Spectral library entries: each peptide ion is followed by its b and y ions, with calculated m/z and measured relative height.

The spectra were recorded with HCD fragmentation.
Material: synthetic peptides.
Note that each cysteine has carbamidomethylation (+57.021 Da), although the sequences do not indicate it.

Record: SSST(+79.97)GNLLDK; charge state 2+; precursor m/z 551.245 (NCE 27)
Mz 147.113 Int 38 [y1+]
Mz 175.071 Int 100 [b2+]
Mz 262.103 Int 3 [b3+]
Mz 262.140 Int 85 [y2+]
Mz 375.224 Int 43 [y3+]
Mz 464.213 Int 33 [y8++]
Mz 488.308 Int 26 [y4+]
Mz 507.729 Int 31 [y9++]
Mz 602.351 Int 20 [y5+]
Mz 614.182 Int 7 [b6+]
Mz 659.372 Int 94 [y6+]
Mz 727.266 Int 9 [b7+]
Mz 840.386 Int 24 [y7+]
Mz 927.418 Int 73 [y8+]
Mz 955.377 Int 8 [b9+]
Mz 1014.450 Int 11 [y9+]

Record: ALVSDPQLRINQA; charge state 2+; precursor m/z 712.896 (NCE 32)
Mz 185.128 Int 78 [b2+]
Mz 218.114 Int 4 [y2+]
Mz 284.197 Int 18 [b3+]
Mz 332.156 Int 3 [y3+]
Mz 371.229 Int 4 [b4+]
Mz 470.272 Int 18 [y8++]
Mz 486.256 Int 4 [b5+]
Mz 601.342 Int 12 [y5+]
Mz 714.426 Int 7 [y6+]
Mz 842.484 Int 4 [y7+]
Mz 939.537 Int 100 [y8+]
Mz 980.552 Int 3 [b9+]
Mz 1054.564 Int 11 [y9+]
Mz 1093.636 Int 2 [b10+]
Mz 1141.596 Int 32 [y10+]
Mz 1207.679 Int 4 [b11+]
Mz 1240.664 Int 9 [y11+]

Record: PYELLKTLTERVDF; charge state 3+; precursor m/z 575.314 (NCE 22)
Mz 166.086 Int 15 [y1+]
Mz 261.123 Int 39 [b2+]
Mz 281.113 Int 5 [y2+]
Mz 372.718 Int 4 [b6++]
Mz 383.690 Int 4 [y6++]
Mz 390.166 Int 19 [b3+]
Mz 423.242 Int 12 [b7++]
Mz 440.232 Int 3 [y7++]
Mz 479.784 Int 15 [b8++]
Mz 490.756 Int 12 [y8++]
Mz 503.250 Int 14 [b4+]
Mz 530.308 Int 4 [b9++]
Mz 536.283 Int 3 [y4+]
Mz 554.803 Int 11 [y9++]
Mz 594.829 Int 3 [b10++]
Mz 611.346 Int 15 [y10++]
Mz 616.334 Int 24 [b5+]
Mz 665.325 Int 9 [y5+]
Mz 667.888 Int 26 [y11++]
Mz 672.880 Int 3 [b11++]
Mz 722.414 Int 5 [b12++]
Mz 732.409 Int 100 [y12++]
Mz 744.429 Int 9 [b6+]
Mz 766.373 Int 31 [y6+]
Mz 779.927 Int 7 [b13++]
Mz 813.940 Int 54 [y13++]
Mz 845.477 Int 3 [b7+]
Mz 879.457 Int 9 [y7+]
Mz 980.505 Int 11 [y8+]